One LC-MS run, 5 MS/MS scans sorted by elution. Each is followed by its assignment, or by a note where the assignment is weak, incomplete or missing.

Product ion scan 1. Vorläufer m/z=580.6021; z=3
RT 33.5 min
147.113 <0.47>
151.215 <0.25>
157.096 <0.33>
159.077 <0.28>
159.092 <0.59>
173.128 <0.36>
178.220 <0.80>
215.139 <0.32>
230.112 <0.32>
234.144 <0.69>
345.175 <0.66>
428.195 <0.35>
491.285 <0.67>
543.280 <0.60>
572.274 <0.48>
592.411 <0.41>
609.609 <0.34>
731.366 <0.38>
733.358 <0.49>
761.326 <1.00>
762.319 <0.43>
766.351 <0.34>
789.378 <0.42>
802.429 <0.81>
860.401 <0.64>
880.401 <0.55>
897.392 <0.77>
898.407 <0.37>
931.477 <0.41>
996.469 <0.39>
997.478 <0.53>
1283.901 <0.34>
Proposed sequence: YD[Dehydrated]GKWEVEEMKESK (speculative) / YDGKWE[Dehydrated]VEEMKESK (speculative)
Assigned peaks, assuming the first: y1 = 147.113; imm W = 159.092; y2 = 234.144; y3-H2O = 345.175; b4-H2O = 428.195; y4 = 491.285; y12-H2O++ = 731.366; y6-H2O = 733.358; b6 = 761.326; b7 = 860.401; y7 = 880.401

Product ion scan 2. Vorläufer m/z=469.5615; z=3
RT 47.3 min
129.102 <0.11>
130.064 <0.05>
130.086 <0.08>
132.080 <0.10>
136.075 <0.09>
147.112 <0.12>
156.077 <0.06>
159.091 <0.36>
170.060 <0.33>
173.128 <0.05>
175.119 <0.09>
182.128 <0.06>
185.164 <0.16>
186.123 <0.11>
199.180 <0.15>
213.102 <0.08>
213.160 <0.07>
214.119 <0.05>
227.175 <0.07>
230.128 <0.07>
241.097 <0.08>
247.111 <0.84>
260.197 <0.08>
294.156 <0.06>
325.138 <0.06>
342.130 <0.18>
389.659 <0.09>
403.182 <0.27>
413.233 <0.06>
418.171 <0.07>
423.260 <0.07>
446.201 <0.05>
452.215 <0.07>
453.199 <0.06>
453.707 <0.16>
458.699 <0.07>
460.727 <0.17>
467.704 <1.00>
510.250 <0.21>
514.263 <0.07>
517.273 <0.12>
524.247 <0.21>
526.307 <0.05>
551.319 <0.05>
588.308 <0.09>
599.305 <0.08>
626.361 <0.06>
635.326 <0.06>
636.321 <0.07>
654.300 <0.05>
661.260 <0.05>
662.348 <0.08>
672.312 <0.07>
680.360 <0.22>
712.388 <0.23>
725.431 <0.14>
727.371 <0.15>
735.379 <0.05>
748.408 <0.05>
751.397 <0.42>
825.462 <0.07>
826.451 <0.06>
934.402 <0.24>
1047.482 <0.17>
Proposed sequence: VGHSTAHDEIIPM (firm)
Chemical formula: C60H95N17O20S
Monoisotopic mass: 1405.6660 Da
Matched intensity: 34%
Organism: Homo sapiens
Assigned peaks: a2 = 129.102; y2 = 247.111; b3 = 294.156; b8++ = 403.182; b9-H2O++ = 458.699; b9++ = 467.704; b10++ = 524.247; y12++ = 654.300; b9 = 934.402; b10 = 1047.482

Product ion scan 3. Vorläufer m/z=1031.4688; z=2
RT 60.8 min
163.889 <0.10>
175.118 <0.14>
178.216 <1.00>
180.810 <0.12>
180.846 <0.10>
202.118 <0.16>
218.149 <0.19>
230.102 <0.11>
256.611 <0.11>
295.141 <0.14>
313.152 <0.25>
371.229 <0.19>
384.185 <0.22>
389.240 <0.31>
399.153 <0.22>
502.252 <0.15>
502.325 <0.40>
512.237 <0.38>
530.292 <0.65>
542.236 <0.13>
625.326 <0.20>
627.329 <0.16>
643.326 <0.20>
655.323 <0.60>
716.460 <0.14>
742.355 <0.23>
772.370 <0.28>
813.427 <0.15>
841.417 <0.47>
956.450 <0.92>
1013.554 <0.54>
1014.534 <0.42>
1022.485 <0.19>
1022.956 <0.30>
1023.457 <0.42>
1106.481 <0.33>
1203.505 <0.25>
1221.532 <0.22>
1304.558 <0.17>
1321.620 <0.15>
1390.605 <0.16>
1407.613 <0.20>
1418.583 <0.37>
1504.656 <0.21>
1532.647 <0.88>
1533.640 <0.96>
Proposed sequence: C[Pyro-carbamidomethyl]REILSVDC[Carbamidomethyl]STNNPSQAK (fair)
Assigned peaks: y2 = 218.149; internal PSQ-H2O = 295.141; internal PSQ = 313.152; internal PSQA = 384.185; y5 = 530.292; b4 = 542.236; a5 = 627.329; b5 = 655.323; b6 = 742.355; a7 = 813.427; b7 = 841.417; b8 = 956.450; p-NH3++ = 1022.956; p-NH3++ isotope = 1023.457; y10 = 1106.481; b10 = 1203.505; y11 = 1221.532; b11 = 1304.558; y13-NH3 = 1390.605; y13 = 1407.613; b12 = 1418.583; a13 = 1504.656; b13 = 1532.647; b13 isotope = 1533.640

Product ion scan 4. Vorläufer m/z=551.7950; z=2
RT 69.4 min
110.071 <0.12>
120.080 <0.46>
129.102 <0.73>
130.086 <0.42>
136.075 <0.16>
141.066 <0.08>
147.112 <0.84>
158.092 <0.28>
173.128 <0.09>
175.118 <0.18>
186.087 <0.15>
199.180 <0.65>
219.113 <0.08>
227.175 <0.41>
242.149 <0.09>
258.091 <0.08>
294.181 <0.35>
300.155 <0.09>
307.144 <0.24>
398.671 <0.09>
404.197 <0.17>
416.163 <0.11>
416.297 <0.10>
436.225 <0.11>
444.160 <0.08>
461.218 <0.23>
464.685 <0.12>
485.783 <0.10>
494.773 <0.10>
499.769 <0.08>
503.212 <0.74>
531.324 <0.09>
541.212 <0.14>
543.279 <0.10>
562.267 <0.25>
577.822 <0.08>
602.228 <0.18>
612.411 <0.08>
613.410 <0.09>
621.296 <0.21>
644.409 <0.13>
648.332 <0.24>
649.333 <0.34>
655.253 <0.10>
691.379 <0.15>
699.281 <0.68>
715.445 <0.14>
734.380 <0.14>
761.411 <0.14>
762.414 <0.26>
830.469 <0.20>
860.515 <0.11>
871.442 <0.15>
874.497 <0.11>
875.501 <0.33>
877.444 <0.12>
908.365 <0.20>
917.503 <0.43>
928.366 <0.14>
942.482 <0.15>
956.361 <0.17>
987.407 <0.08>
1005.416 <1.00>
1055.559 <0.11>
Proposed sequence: NASDALDKIR (good)
Chemical formula: C45H79N15O17
Monoisotopic mass: 1101.5778 Da
Matched intensity: 13%
Assigned peaks: a2 = 158.092; y1 = 175.118; b2 = 186.087; y3 = 416.297; y9++ = 494.773; y4 = 531.324; p-NH3++ = 543.279; y5 = 644.409; y6 = 715.445; y7 = 830.469; y8 = 917.503

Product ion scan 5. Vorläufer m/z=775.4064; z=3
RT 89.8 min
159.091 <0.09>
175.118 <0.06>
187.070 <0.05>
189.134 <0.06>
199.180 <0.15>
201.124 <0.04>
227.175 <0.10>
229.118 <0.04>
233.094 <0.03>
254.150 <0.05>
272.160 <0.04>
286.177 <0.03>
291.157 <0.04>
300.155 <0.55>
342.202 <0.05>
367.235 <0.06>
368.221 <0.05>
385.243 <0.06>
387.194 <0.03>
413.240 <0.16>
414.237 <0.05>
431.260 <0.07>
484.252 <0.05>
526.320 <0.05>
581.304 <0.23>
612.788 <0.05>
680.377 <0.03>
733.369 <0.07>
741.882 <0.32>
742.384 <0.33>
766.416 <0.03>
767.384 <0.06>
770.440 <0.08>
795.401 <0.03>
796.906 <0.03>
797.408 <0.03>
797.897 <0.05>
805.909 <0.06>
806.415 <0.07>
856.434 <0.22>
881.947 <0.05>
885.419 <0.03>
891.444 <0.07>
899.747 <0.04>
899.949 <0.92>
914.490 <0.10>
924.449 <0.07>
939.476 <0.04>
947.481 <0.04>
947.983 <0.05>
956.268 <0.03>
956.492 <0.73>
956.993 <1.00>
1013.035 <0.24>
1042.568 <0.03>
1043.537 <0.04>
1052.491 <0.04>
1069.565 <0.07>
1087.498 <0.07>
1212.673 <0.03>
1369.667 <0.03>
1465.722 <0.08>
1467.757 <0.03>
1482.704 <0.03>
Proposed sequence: ADLLLSTQPGREEGSPLELE[Methyl]R (tentative) / ADLLLSTQPGREEGSPLELER[Methyl] (speculative)
Organism: Homo sapiens
Assigned peaks, assuming the first: y1 = 175.118; b2 = 187.070; internal LL-CO = 199.180; internal LS = 201.124; internal LL = 227.175; internal DL = 229.118; a3 = 272.160; b3 = 300.155; internal DLL = 342.202; a4 = 385.243; b4 = 413.240; y3-NH3 = 414.237; y3 = 431.260; b5 = 526.320; y13-NH3++ = 733.369; y13++ = 741.882; y13++ isotope = 742.384; y6 = 770.440; y14-H2O++ = 796.906; y14-H2O++ isotope = 797.408; y14++ = 805.909; y14++ isotope = 806.415; y15++ = 856.434; y16-NH3++ = 891.444; y16++ = 899.949; y8 = 914.490; b18++ = 947.481; y17-NH3++ = 947.983; y17++ = 956.492; y17++ isotope = 956.993; y18++ = 1013.035; y9 = 1043.537; y19++ = 1069.565; y13-NH3 = 1465.722; b14 = 1467.757

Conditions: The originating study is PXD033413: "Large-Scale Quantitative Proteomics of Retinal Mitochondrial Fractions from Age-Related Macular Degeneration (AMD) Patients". The sample was taken from Homo sapiens. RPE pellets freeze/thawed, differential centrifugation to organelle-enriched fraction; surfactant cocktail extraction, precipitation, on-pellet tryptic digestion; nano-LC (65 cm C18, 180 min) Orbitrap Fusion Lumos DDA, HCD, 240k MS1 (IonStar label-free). Conditions of this sample: material: retinal pigment epithelium, organelle-enriched fraction; clinical group: no AMD (Minnesota Grading System stage 1). Digestion was done with trypsin. Measurements were performed with Orbitrap Fusion Lumos as the instrument.